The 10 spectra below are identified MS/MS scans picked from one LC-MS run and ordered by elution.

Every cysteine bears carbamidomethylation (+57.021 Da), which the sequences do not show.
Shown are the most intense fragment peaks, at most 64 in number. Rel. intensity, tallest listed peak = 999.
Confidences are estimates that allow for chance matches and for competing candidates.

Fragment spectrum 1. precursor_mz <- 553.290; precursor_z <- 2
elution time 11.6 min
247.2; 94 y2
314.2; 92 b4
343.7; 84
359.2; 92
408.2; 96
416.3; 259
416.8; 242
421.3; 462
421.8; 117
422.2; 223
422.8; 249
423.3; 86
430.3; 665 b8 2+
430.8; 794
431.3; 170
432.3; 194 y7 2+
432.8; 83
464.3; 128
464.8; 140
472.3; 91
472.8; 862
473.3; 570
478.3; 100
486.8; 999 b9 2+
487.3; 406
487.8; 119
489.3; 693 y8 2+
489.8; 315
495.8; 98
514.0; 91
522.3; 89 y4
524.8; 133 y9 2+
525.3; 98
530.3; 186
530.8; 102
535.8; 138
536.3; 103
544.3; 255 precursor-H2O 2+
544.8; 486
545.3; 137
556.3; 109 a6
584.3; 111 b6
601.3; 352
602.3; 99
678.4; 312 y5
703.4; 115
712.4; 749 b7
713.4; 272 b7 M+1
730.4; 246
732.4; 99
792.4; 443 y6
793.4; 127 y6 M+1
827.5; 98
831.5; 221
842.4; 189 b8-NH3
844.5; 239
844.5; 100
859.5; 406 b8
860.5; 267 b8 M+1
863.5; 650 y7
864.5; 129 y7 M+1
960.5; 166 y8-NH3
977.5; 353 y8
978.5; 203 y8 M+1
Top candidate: GANANRKFLD (confidence 0.99)
Chemical formula: C47H76N16O15
Matched intensity: 47%
Taxon: Homo sapiens
Residues whose order the peaks leave open: none

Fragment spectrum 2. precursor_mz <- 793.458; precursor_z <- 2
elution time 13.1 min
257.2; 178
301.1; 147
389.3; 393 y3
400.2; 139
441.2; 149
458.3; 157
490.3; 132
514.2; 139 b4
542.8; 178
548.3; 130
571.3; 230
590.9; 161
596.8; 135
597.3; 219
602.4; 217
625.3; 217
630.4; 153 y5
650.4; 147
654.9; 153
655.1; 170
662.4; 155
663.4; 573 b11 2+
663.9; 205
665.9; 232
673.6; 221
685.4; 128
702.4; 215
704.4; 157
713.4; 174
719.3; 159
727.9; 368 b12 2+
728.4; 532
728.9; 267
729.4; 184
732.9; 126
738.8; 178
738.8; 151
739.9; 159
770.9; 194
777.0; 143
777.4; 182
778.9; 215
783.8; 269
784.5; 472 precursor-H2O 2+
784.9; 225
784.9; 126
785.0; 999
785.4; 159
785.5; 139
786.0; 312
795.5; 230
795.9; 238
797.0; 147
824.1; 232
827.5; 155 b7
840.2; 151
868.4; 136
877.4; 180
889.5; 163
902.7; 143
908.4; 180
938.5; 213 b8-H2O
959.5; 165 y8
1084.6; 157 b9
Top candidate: EKQKIAEEKIKEL (confidence 0.99)
Chemical formula: C70H124N18O23
Matched intensity: 20%
Taxon: Homo sapiens
Residues whose order the peaks leave open: E1-K4, A6-E7

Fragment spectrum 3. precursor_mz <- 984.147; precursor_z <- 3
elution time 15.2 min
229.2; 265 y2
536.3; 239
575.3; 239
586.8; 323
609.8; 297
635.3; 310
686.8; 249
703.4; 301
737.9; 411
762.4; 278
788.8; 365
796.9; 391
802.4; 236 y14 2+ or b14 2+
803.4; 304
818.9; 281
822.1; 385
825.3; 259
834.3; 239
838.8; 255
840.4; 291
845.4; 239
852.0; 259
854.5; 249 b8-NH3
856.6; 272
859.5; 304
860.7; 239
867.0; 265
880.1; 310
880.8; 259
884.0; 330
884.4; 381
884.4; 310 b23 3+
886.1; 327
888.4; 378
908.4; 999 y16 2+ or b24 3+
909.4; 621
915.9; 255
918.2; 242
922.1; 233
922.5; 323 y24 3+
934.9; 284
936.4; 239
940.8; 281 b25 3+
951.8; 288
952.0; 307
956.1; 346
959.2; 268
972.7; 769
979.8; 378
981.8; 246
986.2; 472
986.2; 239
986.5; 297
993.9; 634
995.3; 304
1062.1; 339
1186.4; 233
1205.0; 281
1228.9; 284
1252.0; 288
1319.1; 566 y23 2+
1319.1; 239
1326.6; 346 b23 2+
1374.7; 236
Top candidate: VSQPETTKTYPDKKDMQGTEEEKAPL (confidence 0.90)
Chemical formula: C126H204N32O47S
Matched intensity: 17%
Taxon: Homo sapiens
Residues whose order the peaks leave open: V1-S2, P4-K23

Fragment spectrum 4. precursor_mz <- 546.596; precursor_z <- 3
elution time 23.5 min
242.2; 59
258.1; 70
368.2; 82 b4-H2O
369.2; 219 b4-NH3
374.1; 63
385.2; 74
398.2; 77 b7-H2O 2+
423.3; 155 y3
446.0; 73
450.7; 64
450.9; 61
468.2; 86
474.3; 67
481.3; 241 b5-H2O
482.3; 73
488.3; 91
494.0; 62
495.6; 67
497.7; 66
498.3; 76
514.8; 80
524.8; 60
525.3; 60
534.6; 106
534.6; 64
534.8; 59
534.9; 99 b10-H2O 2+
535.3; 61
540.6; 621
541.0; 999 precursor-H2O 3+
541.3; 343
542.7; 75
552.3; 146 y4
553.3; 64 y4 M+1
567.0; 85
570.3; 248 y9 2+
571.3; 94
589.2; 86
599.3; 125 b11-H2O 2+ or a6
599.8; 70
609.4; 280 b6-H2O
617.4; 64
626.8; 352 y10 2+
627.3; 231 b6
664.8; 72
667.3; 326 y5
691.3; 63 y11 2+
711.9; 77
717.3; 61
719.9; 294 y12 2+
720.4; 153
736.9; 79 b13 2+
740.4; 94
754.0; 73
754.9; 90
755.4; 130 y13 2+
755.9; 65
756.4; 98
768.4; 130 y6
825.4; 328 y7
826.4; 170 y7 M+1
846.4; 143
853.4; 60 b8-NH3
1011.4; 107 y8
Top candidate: QAGELKWGTDEEKF (confidence 0.99)
Chemical formula: C73H108N18O25
Matched intensity: 56%
Taxon: Homo sapiens
Residues whose order the peaks leave open: E12-K13

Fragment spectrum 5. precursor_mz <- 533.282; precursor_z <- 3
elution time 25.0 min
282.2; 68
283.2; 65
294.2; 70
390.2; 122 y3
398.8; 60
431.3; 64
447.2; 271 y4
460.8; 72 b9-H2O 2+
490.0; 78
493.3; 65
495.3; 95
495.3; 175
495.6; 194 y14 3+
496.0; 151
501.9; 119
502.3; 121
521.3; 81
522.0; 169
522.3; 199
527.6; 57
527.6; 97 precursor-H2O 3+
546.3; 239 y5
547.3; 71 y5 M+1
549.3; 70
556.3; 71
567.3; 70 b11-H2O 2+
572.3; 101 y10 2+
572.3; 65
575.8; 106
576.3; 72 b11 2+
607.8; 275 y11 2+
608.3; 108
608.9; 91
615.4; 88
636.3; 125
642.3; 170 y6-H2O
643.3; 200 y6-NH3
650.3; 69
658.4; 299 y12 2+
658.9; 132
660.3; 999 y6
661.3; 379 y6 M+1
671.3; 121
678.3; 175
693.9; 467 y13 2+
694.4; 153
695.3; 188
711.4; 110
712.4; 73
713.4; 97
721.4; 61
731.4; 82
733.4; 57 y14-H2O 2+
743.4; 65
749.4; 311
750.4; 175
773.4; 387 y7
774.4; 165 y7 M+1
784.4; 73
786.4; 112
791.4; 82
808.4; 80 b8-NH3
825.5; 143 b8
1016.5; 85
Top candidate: NPATAKEIINVGHSF (confidence 0.99)
Chemical formula: C71H112N20O22
Matched intensity: 52%
Taxon: Homo sapiens
Residues whose order the peaks leave open: K6-I8, H13-F15

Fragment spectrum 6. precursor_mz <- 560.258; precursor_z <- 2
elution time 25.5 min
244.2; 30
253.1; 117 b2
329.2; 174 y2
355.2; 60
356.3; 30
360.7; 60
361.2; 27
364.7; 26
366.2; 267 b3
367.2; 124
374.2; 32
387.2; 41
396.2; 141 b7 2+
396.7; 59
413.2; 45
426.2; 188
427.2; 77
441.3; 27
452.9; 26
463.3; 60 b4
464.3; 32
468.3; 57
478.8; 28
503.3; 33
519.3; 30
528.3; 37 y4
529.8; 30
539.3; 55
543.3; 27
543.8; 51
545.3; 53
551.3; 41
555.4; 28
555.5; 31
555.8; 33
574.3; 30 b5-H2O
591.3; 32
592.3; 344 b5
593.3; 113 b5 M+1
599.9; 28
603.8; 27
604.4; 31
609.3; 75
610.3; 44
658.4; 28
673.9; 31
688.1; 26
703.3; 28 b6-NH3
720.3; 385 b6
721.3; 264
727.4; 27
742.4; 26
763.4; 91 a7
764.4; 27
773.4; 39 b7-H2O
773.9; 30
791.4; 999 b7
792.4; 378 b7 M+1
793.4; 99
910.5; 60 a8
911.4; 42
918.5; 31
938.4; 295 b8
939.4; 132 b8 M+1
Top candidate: DHLPEQAFY (confidence 0.99)
Chemical formula: C52H70N12O16
Matched intensity: 62%
Taxon: Homo sapiens
Residues whose order the peaks leave open: D1-H2

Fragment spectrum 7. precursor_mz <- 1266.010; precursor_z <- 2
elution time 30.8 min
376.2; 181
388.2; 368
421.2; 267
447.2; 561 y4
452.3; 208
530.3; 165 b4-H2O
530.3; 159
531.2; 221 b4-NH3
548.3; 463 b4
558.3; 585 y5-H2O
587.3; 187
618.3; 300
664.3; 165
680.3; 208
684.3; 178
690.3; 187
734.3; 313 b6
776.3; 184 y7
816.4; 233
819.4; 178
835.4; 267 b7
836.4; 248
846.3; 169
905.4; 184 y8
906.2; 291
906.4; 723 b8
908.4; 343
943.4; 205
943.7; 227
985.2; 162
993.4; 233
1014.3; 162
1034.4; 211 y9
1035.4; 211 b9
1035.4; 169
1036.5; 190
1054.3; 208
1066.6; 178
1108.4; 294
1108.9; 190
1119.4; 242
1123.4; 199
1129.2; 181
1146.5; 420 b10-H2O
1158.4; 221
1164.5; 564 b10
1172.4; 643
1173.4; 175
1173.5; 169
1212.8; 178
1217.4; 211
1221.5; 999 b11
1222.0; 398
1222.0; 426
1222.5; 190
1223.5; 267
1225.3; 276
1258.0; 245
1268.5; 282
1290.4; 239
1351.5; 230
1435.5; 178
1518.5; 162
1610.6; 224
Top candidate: QQYQDATAEEGEFEEEAEEEVA (confidence 0.99)
Chemical formula: C105H151N25O48
Matched intensity: 35%
Taxon: Homo sapiens
Residues whose order the peaks leave open: Q1-Q4, D5-A6, E12-F13, E16-E18, E19-A22

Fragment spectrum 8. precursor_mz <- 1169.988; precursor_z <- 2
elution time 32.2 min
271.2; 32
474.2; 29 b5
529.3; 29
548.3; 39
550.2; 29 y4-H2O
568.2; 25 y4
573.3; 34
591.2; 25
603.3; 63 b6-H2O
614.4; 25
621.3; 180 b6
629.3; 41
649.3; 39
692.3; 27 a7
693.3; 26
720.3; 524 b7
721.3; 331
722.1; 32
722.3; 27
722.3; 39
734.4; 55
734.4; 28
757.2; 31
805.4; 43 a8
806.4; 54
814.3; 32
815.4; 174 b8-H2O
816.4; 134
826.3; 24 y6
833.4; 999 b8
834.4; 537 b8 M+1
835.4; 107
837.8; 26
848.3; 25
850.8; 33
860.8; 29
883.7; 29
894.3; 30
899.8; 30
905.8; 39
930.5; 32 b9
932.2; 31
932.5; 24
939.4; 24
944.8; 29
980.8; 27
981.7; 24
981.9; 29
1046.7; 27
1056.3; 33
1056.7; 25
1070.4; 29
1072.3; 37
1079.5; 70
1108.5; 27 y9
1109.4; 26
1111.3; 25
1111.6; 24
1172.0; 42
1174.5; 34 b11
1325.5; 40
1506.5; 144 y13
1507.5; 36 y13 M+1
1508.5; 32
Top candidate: ATDEGFVIPDEGGPQEEQEEY (confidence 0.90)
Chemical formula: C100H143N23O42
Matched intensity: 59%
Taxon: Homo sapiens
Residues whose order the peaks leave open: A1-G5, D10-E11, G13-Q15, Q18-Y21

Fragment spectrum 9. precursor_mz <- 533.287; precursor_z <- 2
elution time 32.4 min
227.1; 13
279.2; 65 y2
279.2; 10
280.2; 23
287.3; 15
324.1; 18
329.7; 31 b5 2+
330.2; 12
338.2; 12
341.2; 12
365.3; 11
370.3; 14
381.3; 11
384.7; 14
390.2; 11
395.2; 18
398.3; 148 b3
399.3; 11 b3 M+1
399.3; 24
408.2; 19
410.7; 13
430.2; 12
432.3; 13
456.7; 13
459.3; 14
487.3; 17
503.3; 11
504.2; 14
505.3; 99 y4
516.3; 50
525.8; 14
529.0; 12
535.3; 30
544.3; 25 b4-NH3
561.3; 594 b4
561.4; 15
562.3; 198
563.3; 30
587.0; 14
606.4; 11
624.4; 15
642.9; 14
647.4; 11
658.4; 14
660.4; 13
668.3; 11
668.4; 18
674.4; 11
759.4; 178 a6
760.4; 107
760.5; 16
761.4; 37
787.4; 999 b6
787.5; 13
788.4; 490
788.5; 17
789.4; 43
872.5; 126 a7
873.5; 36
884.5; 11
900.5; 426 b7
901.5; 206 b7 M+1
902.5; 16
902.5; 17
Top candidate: RLQYPELF (confidence 0.99)
Chemical formula: C51H76N12O13
Matched intensity: 64%
Taxon: Homo sapiens
Residues whose order the peaks leave open: R1-Q3

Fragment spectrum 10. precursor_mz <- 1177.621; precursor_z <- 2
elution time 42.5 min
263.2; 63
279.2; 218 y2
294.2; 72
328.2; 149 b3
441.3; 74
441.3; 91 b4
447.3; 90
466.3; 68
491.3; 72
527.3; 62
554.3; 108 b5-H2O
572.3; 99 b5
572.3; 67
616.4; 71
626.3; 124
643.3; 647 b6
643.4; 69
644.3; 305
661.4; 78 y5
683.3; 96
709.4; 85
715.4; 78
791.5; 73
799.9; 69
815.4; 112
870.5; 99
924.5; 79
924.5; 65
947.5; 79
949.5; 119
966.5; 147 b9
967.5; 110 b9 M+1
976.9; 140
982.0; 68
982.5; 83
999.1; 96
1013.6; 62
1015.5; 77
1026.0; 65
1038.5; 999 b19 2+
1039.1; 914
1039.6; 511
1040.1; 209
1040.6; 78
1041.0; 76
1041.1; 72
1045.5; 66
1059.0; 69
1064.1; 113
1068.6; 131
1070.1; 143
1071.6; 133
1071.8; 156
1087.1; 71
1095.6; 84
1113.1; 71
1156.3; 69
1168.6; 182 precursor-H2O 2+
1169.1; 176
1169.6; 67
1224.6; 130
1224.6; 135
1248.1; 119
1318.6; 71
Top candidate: TPEIMAPILANADVQERLLPY (confidence 0.90)
Chemical formula: C106H172N26O32S
Matched intensity: 31%
Taxon: Homo sapiens
Residues whose order the peaks leave open: T1-E3, P7-L9, A10-E16, R17-L19, P20-Y21

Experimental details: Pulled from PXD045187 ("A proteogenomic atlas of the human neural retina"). The sample analysed here came from Homo sapiens. Proteogenomic atlas of the healthy human neural retina, combining long-read RNA sequencing, whole-genome sequencing and shotgun proteomics to find novel transcript and protein isoforms. Neural retina from three donors without visual impairment was digested with several proteases to maximise coverage and searched against a custom database of predicted novel open reading frames. Recorded for this sample: material: neural retina; clinical group: healthy (no visual impairment). For digestion, chymotrypsin was used. The peptides were measured on timsTOF Pro 2. Fragment masses are of low resolution, good to about 0.5 m/z.